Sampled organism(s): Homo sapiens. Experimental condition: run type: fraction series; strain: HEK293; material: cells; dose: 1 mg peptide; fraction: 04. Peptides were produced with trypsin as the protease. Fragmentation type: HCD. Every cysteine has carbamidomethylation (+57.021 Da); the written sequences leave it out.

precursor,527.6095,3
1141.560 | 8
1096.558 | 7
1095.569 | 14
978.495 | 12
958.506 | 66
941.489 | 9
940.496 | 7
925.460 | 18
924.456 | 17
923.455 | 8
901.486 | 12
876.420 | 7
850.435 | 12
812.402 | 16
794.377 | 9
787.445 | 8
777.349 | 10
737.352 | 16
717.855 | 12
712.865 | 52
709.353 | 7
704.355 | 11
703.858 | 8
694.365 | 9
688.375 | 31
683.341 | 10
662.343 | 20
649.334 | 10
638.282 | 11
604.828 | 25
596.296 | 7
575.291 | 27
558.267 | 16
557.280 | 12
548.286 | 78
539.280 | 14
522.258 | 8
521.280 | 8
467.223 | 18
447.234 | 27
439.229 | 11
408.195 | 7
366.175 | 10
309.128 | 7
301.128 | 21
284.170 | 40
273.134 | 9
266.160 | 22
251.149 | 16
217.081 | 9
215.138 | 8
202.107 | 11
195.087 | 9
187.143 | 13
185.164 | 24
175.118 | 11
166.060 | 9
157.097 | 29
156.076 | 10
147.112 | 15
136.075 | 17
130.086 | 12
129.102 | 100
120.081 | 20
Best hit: [Carbamyl]-LTDIHGNVLQYHK
Estimated confidence: very high, 99%
PTMs: carbamylation on the N-terminus; Formula: C70H109N21O21; Protein match: 3'(2'),5'-bisphosphate nucleotidase 1 (BPNT1, O95861); Protein's organism: Homo sapiens; Precursor neutral mass: 1579.807 Da; Residues the ladder does not order: none
Ions assigned: 129.102 a1, 130.086 y1-NH3, 136.075 imm(Y), 147.112 y1, 157.097 b1, 195.087 HG internal, 217.081 TD internal, 251.149 IH internal, 266.160 y2-H2O, 273.134 YH-CO internal, 284.170 y2, 301.128 YH internal, 309.128 HGN internal, 366.175 DIH internal, 408.195 HGNV internal, 447.234 y3, 467.223 TDIH internal, 548.286 y9++, 557.280 y4-H2O, 558.267 y4-NH3, 575.291 y4, 604.828 y10++, 649.334 b11++, 662.343 y11++, 688.375 y5, 703.858 y12-H2O++, 704.355 y12-NH3++, 712.865 y12++, 717.855 b12++, 777.349 b7-NH3, 787.445 y6, 794.377 b7, 876.420 b8-NH3, 901.486 y7, 941.489 y8-NH3, 958.506 y8, 1095.569 y9